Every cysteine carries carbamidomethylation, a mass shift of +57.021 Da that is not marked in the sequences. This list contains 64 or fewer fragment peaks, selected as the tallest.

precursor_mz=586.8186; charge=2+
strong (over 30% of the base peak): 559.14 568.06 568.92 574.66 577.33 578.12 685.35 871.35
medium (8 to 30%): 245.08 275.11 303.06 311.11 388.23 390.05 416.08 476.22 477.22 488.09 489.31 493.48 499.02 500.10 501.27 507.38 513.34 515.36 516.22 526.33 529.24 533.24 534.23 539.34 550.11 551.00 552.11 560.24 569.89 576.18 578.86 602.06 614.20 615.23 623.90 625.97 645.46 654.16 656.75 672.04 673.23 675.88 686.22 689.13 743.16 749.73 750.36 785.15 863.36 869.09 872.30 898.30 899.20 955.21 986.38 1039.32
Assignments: 577.33 (precursor-H2O++) | 685.35 (y7) | 559.14 (b5) | 871.35 (y8) | 672.04 (b6) | 488.09 (b4) | 614.20 (y6) | 872.30 (y8 M+1) | 785.15 (b7) | 501.27 (y5) | 986.38 (y9) | 388.23 (y4) | 275.11 (y3) | 898.30 (b8) | 955.21 (b9) | 686.22 (y7 M+1) | 529.24 (y10++) | 615.23 (y6 M+1) | 560.24 (b5 M+1) | 654.16 (b6-H2O)
Peptide call: DADWALLIGAK
Confidence: secure, 99%
Next best: none
Modified residues: none
Theoretical neutral mass: 1171.6237 Da
Matched intensity: 38%
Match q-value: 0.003
Protein match: malate dehydrogenase (NADP(+)) (KP509_19G013200, A0A8T2SM15)
Protein positions: 191-201
Measured neutral mass: 1171.623 Da

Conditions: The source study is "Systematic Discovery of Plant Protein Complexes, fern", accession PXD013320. Species: Ceratopteris richardii. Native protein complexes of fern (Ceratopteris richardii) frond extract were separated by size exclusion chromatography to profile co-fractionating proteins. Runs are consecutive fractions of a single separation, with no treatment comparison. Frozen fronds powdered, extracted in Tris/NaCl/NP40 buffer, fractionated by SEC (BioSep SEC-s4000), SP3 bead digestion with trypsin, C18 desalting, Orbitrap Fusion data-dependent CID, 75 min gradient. The sample: run type: fraction series; material: frond extract; extract: native extract, size exclusion chromatography. For digestion, trypsin was used. The instrument in this experiment was Orbitrap Fusion. The fragment scans are low resolution (about ±0.5 m/z).